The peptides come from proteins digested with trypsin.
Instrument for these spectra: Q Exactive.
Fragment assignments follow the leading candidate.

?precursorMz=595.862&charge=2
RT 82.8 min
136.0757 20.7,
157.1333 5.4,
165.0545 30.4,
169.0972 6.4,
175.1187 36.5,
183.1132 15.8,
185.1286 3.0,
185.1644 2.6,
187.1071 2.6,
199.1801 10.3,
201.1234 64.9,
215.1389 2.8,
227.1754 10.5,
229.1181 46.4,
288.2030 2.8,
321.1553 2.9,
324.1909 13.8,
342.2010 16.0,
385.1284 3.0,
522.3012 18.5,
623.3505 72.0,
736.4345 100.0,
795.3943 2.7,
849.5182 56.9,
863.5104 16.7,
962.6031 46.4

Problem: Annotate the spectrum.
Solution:
  736.4345 y6+
  623.3505 y5+
  201.1234 a2+
  849.5182 y7+
  229.1181 b2+
  962.6031 y8+
  175.1187 y1+
  136.0757 imm Y
  522.3012 y4+
  342.2010 b3+
  324.1909 b3-H2O+
  227.1754 int(LL)
  199.1801 int(LL-CO)
  157.1333 int(AI-CO)
  185.1286 int(AI)
  321.1553 y2-NH3+
  215.1389 int(LT)

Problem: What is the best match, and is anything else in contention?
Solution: EVLLLTAIYR
Reliability: near certain, 99%

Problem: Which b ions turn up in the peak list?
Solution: b2 and b3.

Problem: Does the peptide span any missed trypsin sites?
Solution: None present.